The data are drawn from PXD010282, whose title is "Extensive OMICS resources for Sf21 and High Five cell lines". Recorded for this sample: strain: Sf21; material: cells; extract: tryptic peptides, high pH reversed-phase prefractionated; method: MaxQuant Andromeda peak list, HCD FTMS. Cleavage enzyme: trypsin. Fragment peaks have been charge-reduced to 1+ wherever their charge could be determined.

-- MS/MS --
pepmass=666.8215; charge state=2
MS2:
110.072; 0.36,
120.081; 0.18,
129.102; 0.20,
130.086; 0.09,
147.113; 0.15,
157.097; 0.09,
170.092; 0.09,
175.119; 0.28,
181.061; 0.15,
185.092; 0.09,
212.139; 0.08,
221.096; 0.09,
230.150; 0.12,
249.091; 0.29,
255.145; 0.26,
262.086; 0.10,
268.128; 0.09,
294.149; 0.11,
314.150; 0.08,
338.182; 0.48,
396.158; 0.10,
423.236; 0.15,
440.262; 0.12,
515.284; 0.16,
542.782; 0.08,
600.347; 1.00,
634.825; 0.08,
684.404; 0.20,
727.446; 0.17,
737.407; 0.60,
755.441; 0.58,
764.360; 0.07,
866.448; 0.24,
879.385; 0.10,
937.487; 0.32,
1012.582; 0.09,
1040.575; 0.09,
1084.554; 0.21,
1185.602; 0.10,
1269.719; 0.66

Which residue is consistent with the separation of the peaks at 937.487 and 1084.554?
Gap 147.067: phenylalanine (F), residue mass 147.068.

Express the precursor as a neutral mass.
1331.628 Da, found by subtracting 1.00728 from the m/z and multiplying the difference by 2.

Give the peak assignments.
110.072	Imm-H
120.081	Imm-F
175.119	y1
185.092	b2-CH4SO
221.096	a2
249.091	b2
396.158	b3
542.782	y10++
600.347	y6
634.825	parent-CH4SO++
737.407	y7
866.448	y8
937.487	y9
1084.554	y10
1185.602	y11

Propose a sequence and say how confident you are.
M(+15.99)TFAEHPTGGLR
Conf.: confident